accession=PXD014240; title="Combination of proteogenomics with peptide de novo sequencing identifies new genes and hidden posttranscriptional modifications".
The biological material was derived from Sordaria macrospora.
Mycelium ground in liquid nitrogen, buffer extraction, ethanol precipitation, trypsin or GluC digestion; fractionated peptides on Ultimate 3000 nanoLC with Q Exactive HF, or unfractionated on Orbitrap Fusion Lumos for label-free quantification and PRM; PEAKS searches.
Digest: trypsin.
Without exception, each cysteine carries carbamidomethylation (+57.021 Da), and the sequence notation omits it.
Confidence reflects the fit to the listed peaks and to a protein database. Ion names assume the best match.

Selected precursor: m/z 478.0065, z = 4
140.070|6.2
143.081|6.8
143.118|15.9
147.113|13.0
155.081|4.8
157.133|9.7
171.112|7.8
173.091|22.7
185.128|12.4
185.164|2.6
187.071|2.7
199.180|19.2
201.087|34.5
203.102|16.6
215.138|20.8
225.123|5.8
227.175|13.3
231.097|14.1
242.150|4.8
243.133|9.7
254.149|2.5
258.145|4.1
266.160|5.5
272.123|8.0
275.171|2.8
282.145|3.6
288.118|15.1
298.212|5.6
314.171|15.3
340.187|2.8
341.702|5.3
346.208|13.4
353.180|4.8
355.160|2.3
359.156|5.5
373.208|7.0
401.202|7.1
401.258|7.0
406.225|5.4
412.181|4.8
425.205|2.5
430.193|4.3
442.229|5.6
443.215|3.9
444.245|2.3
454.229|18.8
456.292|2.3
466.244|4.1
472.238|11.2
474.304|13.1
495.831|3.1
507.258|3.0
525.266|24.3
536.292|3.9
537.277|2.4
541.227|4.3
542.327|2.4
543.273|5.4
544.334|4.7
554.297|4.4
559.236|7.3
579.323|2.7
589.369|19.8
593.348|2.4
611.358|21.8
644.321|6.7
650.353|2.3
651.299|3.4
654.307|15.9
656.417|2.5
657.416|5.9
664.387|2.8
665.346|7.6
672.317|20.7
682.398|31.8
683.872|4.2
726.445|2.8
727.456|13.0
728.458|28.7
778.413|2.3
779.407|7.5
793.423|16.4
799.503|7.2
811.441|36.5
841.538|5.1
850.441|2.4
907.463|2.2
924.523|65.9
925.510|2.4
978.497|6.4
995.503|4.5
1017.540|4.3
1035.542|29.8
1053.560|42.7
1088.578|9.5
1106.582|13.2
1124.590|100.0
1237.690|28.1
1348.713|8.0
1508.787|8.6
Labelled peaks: [(147.113, "y1"), (275.171, "y2"), (346.208, "y3"), (474.304, "y4"), (611.358, "y5"), (682.398, "y6"), (341.702, "y6++"), (811.441, "y7"), (406.225, "y7++"), (924.523, "y8"), (1053.560, "y9"), (1124.590, "y10"), (1237.690, "y11"), (683.872, "y12++"), (1508.787, "y14"), (231.097, "b2"), (288.118, "b3"), (401.202, "b4"), (472.238, "b5"), (543.273, "b6"), (672.317, "b7"), (258.145, "y2-NH3"), (456.292, "y4-H2O"), (793.423, "y7-H2O"), (1035.542, "y9-H2O"), (1106.582, "y10-H2O"), (554.297, "y10-NH3++"), (1348.713, "y12-H2O"), (454.229, "b5-H2O"), (525.266, "b6-H2O"), (654.307, "b7-H2O"), (203.102, "a2"), (373.208, "a4"), (444.245, "a5"), (644.321, "a7"), (143.081, "AA internal"), (143.118, "GI-CO internal"), (157.133, "IA-CO internal"), (171.112, "GI internal"), (173.091, "AE-CO internal"), (185.128, "IA internal"), (187.071, "EG internal"), (201.087, "AE internal"), (215.138, "EI-CO internal"), (225.123, "EI-H2O internal"), (242.150, "GIA internal"), (243.133, "EI internal"), (266.160, "HK internal"), (272.123, "AAE internal"), (314.171, "AEI internal"), (443.215, "EIAE internal")]
Rank 1: TEGIAAEIAELEAHKAQK [almost certain]
PTMs: none | Chemical formula: C82H137N23O29 | Monoisotopic mass: 1907.9953 Da | Share of listed intensity explained: 75% | Bonds covered: 16 of 17 | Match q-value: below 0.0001 | Species: Sordaria macrospora | Neutral mass: 1907.997 Da | Residues the ladder does not order: T1-E2